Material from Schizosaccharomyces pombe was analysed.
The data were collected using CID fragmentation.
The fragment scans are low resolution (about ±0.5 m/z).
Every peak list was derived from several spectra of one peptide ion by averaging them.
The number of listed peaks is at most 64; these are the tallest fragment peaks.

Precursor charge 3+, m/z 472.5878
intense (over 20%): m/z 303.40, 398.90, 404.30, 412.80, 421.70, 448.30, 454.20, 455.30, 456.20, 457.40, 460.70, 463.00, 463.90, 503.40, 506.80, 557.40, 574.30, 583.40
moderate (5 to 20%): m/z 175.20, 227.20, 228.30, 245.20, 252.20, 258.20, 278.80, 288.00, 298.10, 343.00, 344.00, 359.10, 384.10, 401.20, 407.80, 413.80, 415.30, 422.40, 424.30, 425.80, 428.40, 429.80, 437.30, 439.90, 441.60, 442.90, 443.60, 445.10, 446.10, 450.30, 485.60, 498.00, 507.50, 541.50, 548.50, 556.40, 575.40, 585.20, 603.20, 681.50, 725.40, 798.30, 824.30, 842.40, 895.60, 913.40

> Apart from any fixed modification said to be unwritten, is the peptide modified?
No reportable modification.

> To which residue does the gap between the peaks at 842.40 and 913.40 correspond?
Difference 71.00, in line with alanine (A) (residue mass 71.04).

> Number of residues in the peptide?
12 residues long.

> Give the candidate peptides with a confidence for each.
EKVEQEVAVTQR
Assignment confidence: 99%

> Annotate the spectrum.
175.20 [y1]; 252.20 [y4²⁺]; 258.20 [b2]; 288.00 [y5²⁺]; 303.40 [y2]; 404.30 [y3]; 412.80 [b7-H2O²⁺]; 421.70 [b7²⁺]; 429.80 [y11³⁺]; 448.30 [b8-H2O²⁺]; 457.40 [b8²⁺]; 498.00 [b9-H2O²⁺]; 503.40 [y4]; 506.80 [b9²⁺]; 548.50 [b10-H2O²⁺]; 556.40 [y5-H2O]; 557.40 [b10²⁺]; 574.30 [y5]; 575.40 [y5 iso1]; 842.40 [b7]; 913.40 [b8]

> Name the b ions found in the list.
b2, b7, b8, b9 and b10.